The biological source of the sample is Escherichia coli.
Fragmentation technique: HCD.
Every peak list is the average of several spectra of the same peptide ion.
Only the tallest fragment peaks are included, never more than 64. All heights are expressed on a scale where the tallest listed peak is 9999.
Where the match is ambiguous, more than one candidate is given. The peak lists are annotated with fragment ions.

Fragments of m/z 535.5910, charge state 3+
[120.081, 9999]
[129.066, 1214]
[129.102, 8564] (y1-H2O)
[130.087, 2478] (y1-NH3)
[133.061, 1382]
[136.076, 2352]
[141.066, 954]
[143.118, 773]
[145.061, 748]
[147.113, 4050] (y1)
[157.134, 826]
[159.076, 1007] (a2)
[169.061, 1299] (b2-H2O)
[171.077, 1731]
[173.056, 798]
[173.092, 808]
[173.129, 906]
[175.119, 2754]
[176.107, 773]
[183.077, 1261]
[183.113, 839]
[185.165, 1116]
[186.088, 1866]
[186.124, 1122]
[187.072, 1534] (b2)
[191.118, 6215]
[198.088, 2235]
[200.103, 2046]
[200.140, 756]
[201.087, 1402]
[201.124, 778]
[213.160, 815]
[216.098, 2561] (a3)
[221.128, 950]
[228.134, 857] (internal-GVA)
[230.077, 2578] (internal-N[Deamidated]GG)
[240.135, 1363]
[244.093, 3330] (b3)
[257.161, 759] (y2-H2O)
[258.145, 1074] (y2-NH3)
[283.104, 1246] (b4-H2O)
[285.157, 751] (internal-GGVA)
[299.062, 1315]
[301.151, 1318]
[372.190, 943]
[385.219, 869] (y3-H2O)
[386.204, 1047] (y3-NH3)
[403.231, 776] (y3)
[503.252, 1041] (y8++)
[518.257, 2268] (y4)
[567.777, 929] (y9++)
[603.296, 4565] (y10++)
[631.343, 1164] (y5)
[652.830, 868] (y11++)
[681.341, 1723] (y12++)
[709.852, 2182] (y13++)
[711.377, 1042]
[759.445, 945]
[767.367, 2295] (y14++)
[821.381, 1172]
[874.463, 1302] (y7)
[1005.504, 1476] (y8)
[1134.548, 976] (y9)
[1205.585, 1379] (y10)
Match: AN[Deamidated]GGVAEMDKIN[Deamidated]QQK
Certainty: confident, 99%
Modifications: deamidation on N2 and deamidation on N12
Calculated mass: 1603.7512 Da
Explained intensity: 51%
Bonds covered: 12 of 14
From protein: Phosphoserine aminotransferase (serC, P23721)
Protein positions: 258-272
Species: Escherichia coli
Residues the ladder does not order: D9-K10